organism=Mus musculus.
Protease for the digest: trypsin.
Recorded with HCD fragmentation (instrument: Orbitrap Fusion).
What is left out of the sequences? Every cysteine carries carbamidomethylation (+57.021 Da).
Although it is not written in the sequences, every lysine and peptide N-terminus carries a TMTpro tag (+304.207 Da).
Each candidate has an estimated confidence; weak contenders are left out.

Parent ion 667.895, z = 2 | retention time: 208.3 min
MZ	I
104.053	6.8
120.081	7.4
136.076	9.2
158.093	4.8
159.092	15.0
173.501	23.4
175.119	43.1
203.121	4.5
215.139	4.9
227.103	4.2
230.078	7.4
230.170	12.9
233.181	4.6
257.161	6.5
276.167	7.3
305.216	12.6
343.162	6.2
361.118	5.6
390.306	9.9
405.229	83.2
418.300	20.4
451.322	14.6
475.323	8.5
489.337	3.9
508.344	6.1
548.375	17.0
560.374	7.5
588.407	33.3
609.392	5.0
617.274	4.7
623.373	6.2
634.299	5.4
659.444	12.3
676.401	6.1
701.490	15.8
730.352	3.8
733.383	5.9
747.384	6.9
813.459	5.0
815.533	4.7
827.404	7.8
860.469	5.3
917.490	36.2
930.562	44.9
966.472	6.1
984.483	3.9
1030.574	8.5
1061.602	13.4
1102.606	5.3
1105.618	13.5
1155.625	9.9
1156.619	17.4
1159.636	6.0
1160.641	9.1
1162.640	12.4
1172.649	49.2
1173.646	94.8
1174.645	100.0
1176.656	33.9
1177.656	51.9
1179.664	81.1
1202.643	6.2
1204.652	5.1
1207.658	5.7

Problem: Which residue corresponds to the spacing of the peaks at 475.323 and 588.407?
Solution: The gap is 113.084, which matches leucine or isoleucine (L/I), residue mass 113.084.

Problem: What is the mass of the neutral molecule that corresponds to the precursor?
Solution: A neutral mass of 1333.775 Da follows from (m/z − 1.00728) × 2.

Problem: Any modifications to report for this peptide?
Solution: No modifications to list.

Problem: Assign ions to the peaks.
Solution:
175.12 → y1+ +R
405.23 → y3+ +MV
634.30 → y5+ +ND
747.38 → y6+ +I
860.47 → y7+ +L
917.49 → y8+ +G
418.30 → b1+ +I
475.32 → b2+ +G
588.41 → b3+ +L
701.49 → b4+ +I
815.53 → b5+ +N
930.56 → b6+ +D
1061.60 → b7+ +M
158.09 → y1-NH3+
257.16 → y2-NH3+
617.27 → y5-NH3+
730.35 → y6-NH3+
390.31 → a1+
343.16 → IND internal
361.12 → NDM internal
104.05 → immonium M
305.22 → intact tag

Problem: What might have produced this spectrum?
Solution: IGLINDMVR, probability 0.99

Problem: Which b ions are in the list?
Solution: b1, b2, b3, b4, b5, b6 and b7.